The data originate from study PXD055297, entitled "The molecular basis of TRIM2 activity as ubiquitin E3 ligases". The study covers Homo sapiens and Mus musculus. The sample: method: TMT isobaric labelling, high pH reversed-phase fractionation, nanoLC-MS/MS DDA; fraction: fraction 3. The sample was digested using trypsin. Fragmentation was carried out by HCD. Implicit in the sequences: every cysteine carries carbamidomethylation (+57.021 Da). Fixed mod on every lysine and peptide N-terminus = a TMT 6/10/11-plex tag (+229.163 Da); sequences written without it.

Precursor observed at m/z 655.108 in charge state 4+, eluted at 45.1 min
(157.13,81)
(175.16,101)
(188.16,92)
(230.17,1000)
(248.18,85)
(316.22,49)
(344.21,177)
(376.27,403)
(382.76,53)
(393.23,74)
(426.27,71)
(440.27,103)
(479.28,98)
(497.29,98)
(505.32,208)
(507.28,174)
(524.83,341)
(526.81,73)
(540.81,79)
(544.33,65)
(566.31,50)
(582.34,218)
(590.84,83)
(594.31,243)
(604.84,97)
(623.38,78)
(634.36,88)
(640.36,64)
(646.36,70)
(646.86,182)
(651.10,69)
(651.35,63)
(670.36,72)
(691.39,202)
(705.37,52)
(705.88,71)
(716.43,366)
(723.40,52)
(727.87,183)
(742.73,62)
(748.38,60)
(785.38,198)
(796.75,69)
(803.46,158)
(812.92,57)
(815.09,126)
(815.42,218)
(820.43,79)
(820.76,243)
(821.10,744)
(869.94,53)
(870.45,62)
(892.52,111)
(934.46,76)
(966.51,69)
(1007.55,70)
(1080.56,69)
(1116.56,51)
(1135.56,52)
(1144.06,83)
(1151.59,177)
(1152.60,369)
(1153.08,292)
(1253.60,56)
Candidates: {"YKENSQMDDKWEK": "99%"}
PTMs: only the fixed ones
Elemental formula: C105[13C]16H189N23[15N]4O34S
Bond coverage: 12 of 12
Organism: Mus musculus
Residues whose order the peaks leave open: none
Peak assignments:
mz,ion
230.17,cleaved tag
376.27,y1
524.83,y4(2+)
582.34,y5(2+)
505.32,y2
691.39,y3
785.38,b9(2+)
727.87,b8(2+)
440.27,b3(2+)
497.29,b4(2+)
604.84,b6(2+)
540.81,b5(2+)
934.46,y11(2+)
393.23,b1
670.36,b7(2+)
705.88,y7(2+)+i
870.45,y10(2+)+i
812.92,y9(2+)
869.94,y10(2+)
705.37,y7(2+)